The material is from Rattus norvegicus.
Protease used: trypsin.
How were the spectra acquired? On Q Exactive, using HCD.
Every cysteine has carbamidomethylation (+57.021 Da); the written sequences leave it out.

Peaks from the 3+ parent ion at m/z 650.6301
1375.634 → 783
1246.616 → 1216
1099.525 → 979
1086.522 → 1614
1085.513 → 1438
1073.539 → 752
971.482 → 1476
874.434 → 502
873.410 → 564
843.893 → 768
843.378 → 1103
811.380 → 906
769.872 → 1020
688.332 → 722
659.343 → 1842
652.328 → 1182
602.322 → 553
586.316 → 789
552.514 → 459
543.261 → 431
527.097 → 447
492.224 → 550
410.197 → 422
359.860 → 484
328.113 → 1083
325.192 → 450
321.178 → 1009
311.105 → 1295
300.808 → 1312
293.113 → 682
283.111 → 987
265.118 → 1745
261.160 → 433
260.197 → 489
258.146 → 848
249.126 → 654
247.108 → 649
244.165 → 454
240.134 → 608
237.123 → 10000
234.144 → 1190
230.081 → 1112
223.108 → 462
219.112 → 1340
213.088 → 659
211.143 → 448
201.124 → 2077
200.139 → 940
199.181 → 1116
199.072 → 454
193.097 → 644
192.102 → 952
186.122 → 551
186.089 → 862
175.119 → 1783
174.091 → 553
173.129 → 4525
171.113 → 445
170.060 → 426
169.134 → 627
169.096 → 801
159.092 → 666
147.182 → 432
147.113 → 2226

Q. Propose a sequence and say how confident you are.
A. {"TYM(ox)YEFQYRPSFSSK": "99%"}

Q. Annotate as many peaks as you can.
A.
147.11: y1
234.14: y2
321.18: y3
652.33: y6
971.48: y8
1246.62: y10
688.33: y11^2+
769.87: y12^2+
843.38: y13^2+
265.12: b2
811.38: y13-64^2+
247.11: b2-18
237.12: a2